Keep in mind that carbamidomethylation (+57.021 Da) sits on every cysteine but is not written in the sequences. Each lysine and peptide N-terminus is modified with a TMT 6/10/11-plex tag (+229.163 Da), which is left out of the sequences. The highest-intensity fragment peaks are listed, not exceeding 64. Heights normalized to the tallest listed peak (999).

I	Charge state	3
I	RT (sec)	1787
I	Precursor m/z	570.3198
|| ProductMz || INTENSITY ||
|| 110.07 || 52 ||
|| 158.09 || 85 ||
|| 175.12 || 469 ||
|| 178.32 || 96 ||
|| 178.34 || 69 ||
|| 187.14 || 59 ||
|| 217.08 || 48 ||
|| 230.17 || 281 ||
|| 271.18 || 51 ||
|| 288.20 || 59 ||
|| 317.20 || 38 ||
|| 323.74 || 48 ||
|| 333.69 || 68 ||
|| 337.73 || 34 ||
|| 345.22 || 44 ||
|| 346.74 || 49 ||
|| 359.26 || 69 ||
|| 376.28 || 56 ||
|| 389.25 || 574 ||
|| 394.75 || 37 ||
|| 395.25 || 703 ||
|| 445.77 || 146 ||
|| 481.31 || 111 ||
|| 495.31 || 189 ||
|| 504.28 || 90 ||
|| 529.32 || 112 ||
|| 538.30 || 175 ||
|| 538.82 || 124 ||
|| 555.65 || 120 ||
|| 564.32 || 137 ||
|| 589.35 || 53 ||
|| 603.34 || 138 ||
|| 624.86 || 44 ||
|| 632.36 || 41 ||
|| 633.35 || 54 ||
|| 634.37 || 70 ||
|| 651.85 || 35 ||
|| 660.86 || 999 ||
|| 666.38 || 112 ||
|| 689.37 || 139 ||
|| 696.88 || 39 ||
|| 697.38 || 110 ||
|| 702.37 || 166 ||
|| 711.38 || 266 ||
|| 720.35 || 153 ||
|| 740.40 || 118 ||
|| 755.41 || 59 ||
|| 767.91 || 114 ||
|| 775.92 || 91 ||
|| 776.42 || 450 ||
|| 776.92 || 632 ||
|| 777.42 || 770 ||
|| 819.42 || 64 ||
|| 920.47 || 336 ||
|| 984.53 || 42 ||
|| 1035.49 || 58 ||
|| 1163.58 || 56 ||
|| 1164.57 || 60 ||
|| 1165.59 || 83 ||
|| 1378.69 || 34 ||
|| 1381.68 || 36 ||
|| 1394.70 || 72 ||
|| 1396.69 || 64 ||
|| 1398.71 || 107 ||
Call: SKDTVSEDTIR, probability 99%
Elemental formula: C66[13C]8H127N17[15N]2O26 | Theoretical neutral mass: 1707.9409 Da | Mass error: -1.9 ppm | Cleavages seen: 10 of 10 | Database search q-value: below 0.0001 | Source protein: Ribosome-recycling factor, mitochondrial (MRRF, Q96E11) | Organism: Homo sapiens | Observed mass: 1707.938 Da
Ions assigned: 175.12: y1, 288.20: y2, 389.25: y3, 504.28: y4, 720.35: y6, 819.42: y7, 920.47: y8, 1035.49: y9, 696.88: y10++, 317.20: b1, 337.73: b2++, 395.25: b3++, 445.77: b4++, 495.31: b5++, 538.82: b6++, 603.34: b7++, 660.86: b8++, 711.38: b9++, 158.09: y1-NH3, 271.18: y2-NH3, 651.85: b8-H2O++, 702.37: b9-H2O++, 564.32: p-H2O+++, 217.08: internal DT, 230.17: tag ion

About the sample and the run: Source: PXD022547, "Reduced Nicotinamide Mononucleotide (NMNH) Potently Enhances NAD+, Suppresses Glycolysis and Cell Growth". The sample was obtained from Homo sapiens. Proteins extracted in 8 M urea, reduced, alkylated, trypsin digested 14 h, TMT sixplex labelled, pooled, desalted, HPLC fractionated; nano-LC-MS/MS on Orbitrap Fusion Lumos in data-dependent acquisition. Sample details: material: cultured cells. Proteins were digested with trypsin. Fragmentation by HCD; spectra measured on Orbitrap Fusion Lumos.